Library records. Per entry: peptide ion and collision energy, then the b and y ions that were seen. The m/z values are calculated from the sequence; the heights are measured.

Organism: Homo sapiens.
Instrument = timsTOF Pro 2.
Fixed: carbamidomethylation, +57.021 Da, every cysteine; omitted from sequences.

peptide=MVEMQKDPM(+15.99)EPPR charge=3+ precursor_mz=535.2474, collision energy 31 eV
272.172	430	y2
360.159	426	b3
369.224	557	y3
371.681	999	y6^2
491.199	271	b4
493.242	573	y8^2
498.267	44	y4
557.271	541	y9^2
622.792	418	y10^2
687.313	171	y11^2
736.847	883	y12^2
742.355	593	y6
747.353	561	b6
857.382	350	y7
985.477	251	y8

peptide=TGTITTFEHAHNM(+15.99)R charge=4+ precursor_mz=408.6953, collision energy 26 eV
322.154	619	y2
322.650	599	y5^2
391.180	695	y6^2
436.197	548	y3
529.235	634	y8^2
530.259	827	b10^2
573.256	629	y4
579.759	933	y9^2
598.788	664	b11^2
630.283	999	y10^2
644.293	684	y5
781.352	446	y6
851.415	959	b8
910.395	568	y7

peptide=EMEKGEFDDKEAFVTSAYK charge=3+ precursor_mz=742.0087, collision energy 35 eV
390.133	632	b3
468.245	396	y4
569.293	700	y5
575.249	285	b5
605.258	796	b10^2
629.819	792	y11^2
668.361	690	y6
669.780	690	b11^2
687.333	844	y12^2
704.292	473	b6
705.298	772	b12^2
760.867	579	y13^2
778.832	917	b13^2
815.430	825	y7
853.899	362	y15^2
886.467	270	y8
917.947	999	y16^2
966.387	772	b8
982.468	241	y17^2
1015.509	256	y9
1039.457	319	b18^2
1081.414	434	b9

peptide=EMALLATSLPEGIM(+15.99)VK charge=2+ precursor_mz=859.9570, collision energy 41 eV
332.127	386	b3
393.217	386	y3
445.212	512	b4
558.296	578	b5
629.333	320	b6
692.365	355	y6
730.380	279	b7
789.417	999	y7
817.412	446	b8
902.502	299	y8
930.496	372	b9
989.534	533	y9
1090.581	480	y10
1161.618	296	y11
1274.702	275	y12
1387.786	216	y13

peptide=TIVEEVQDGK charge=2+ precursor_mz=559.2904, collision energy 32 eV
215.139	652	b2
319.161	999	y3
443.250	582	b4
447.220	829	y4
546.288	905	y5
572.293	870	b5
675.331	829	y6
804.373	829	y7
903.442	881	y8
1016.526	335	y9

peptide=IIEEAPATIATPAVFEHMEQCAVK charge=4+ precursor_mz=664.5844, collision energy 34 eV
556.298	761	b5
605.308	872	y5
639.784	919	y10^2
689.318	555	y11^2
724.388	454	b7
734.350	597	y6
773.363	671	y13^2
823.887	999	y14^2
825.435	423	b8
859.405	571	y15^2
865.391	465	y7
1002.450	587	y8
1131.492	693	y9

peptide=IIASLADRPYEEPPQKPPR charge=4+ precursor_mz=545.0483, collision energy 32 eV
361.719	919	y6^2
369.224	910	y3
410.245	878	y7^2
497.319	644	y4
498.329	341	b5
625.378	882	y5
722.431	999	y6
728.378	681	b13^2
804.910	863	y13^2
819.484	388	y7
840.429	219	y14^2
840.933	756	b15^2
896.971	378	y15^2
940.487	658	y16^2
948.526	644	y8
976.005	415	y17^2
1240.632	476	y10
1337.685	836	y11

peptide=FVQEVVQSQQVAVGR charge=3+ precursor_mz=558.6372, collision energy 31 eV
375.203	519	b3
402.246	664	y4
501.314	575	y5
603.314	619	b5
629.373	999	y6
757.432	699	y7
844.464	619	y8
972.522	425	y9

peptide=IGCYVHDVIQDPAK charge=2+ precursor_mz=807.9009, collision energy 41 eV
315.203	992	y3
430.230	734	y4
671.372	894	y6
730.334	615	b6
845.361	538	b7
885.468	894	y8
944.429	755	b8
1022.527	566	y9
1057.514	999	b9
1121.595	866	y10
1185.572	552	b10
1300.599	461	b11

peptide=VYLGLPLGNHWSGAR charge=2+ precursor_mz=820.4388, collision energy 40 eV
263.139	924	b2
376.223	999	b3
390.210	457	y4
433.245	495	b4
546.329	861	b5
576.289	946	y5
643.381	310	b6
713.348	401	y6
756.465	507	b7
813.487	379	b8
827.391	310	y7
884.412	81	y8
997.496	31	y9
1064.589	219	b10
1094.549	711	y10
1250.668	172	b11
1264.655	150	y12
1377.739	263	y13

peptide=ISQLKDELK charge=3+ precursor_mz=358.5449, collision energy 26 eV
260.197	622	y2
389.239	440	y3
442.266	813	b4
504.266	472	y4
632.361	999	y5
685.388	527	b6
745.445	313	y6

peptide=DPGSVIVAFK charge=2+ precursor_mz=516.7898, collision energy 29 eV
357.140	857	b4
365.218	644	y3
464.287	472	y4
569.293	619	b6
577.371	969	y5
668.361	436	b7
739.398	999	b8
763.471	603	y7
820.493	593	y8

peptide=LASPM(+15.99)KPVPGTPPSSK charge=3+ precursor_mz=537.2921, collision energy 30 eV
258.145	526	y5^2
272.160	911	b3
385.706	955	y8^2
483.766	634	y10^2
515.282	999	y5
516.249	195	b5
616.330	862	y6
621.332	799	y12^2
669.858	687	y13^2
673.352	634	y7
713.374	468	y14^2
748.893	434	y15^2
770.404	872	y8
840.465	380	b8
869.473	414	y9
966.525	570	y10
1192.639	244	b12